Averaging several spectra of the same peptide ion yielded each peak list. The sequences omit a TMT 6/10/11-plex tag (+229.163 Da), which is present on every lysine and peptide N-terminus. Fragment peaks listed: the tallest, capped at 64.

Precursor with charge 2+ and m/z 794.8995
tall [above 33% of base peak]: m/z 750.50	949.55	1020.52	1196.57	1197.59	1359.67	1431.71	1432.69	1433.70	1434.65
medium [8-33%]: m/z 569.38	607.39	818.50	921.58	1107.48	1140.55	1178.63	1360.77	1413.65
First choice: YGGGANSLASGYSR
ID confidence: 90%
Modifications: only the fixed ones | Share of listed intensity explained: 48%
Fragment assignments:
mz,ion
569.38,y5
607.39,a5
818.50,b7-H2O
921.58,a8
949.55,b8
1020.52,b9
1107.48,b10
1178.63,y13-H2O
1196.57,y13
1197.59,y13 iso1

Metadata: Sample: Zea mays. Fragmentation by CID. Expect fragment mass errors of up to 0.5 m/z.